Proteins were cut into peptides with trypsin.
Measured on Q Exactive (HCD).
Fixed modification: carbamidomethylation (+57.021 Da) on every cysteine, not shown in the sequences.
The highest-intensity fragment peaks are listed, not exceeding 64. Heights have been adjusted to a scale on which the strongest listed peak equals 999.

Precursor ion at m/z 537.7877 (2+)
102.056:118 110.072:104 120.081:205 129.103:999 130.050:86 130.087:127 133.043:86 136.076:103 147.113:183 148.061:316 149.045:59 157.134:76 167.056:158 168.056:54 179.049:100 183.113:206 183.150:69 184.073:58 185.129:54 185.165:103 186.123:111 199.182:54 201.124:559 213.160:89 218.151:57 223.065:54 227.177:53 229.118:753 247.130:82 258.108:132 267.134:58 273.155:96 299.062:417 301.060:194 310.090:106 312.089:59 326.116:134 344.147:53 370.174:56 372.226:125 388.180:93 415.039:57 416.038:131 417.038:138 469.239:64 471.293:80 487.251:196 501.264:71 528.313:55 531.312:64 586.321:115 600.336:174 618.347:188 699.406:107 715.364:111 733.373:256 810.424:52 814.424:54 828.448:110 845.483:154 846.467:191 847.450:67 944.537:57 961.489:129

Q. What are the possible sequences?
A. IDIDSGKVVE 0.99

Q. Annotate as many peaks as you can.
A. imm(E) 102.056; y1-H2O 130.050; y1 148.061; a2 201.124; b2 229.118; y2 247.130; internal SGK 273.155; internal DID 344.147; internal SGKV 372.226; y5 531.312; y6-H2O 600.336; y6 618.347; y7-H2O 715.364; y7 733.373; b8 828.448; y9 961.489

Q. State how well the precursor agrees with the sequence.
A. The expected m/z is 537.7875, making the error +0.4 ppm.

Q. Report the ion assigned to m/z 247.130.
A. m/z 247.130 = y2; the last 2 residues (VE), charge 1+.

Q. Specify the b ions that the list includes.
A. b2 and b8.

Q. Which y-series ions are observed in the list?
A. y1, y2, y5, y6, y7 and y9.